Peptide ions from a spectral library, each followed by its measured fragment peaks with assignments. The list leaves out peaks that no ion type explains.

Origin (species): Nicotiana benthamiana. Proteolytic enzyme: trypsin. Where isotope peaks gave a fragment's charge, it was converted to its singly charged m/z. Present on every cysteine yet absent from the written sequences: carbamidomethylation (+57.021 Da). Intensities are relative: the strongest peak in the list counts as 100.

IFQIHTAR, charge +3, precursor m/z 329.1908
101.07 3 imm Q
110.07 13 imm H
120.08 100 imm F
165.10 21 y3-H2O(2+)
175.12 18 y1
233.16 9 a2
233.63 4 y4-H2O(2+)
242.63 17 y4(2+)
246.16 6 y2
276.13 35 internal-FQ
347.20 21 y3
354.20 17 y6-H2O(2+)
466.25 4 y4-H2O
484.26 52 y4
579.34 4 y5-H2O
597.35 70 y5
708.38 34 y6-NH3
725.40 13 y6
854.46 5 y7-H2O
872.47 43 y7
Assignment confidence: near certain, 99%